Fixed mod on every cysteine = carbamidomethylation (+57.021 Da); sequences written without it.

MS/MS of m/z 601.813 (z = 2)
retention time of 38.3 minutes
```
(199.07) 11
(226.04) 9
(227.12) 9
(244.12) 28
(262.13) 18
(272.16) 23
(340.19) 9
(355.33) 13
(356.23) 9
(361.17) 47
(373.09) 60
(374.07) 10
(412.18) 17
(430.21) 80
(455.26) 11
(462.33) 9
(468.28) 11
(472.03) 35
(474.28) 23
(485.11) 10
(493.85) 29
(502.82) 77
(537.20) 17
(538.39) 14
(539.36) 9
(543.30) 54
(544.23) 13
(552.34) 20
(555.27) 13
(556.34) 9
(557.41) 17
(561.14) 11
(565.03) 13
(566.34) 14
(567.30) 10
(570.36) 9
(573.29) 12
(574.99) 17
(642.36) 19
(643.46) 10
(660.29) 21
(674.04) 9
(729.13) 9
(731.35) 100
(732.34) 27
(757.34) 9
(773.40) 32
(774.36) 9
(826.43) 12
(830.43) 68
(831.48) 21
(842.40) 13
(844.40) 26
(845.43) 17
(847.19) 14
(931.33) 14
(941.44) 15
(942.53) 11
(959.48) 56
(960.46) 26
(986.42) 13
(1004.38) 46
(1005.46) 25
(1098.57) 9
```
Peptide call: VVCSDVIGTPR (99%)
Mods: only the fixed ones; Elemental formula: C50H87N15O17S; Backbone bonds with an ion: 9 of 10; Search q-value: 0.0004; Taxon: Trypanosoma cruzi; Residues the ladder does not order: P10-R11
Identified fragments: 272.16: y2 +PR | 373.09: y3 +T | 430.21: y4 +G | 543.30: y5 +I | 642.36: y6 +V | 757.34: y7 +D | 844.40: y8 +S | 1004.38: y9 +C | 502.82: y9²⁺ | 552.34: y10²⁺ +V | 199.07: b2 +VV | 561.14: b5 +CSD | 660.29: b6 +V | 773.40: b7 +I | 830.43: b8 +G | 412.18: y4-H2O | 826.43: y8-H2O | 986.42: y9-H2O | 374.07: y3 M+1 | 544.23: y5 M+1 | 643.46: y6 M+1 | 774.36: b7 M+1 | 831.48: b8 M+1 | 845.43: y8 M+1 | 1005.46: y9 M+1

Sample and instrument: The sample was sourced from Trypanosoma cruzi Dm28c. Conditions of this sample: strain: Dm28c; genotype: wild type. Digestion was done with trypsin. Tandem mass spectra were obtained on LTQ Orbitrap XL ETD. Low-resolution MS/MS; allow 0.5 m/z on fragment masses.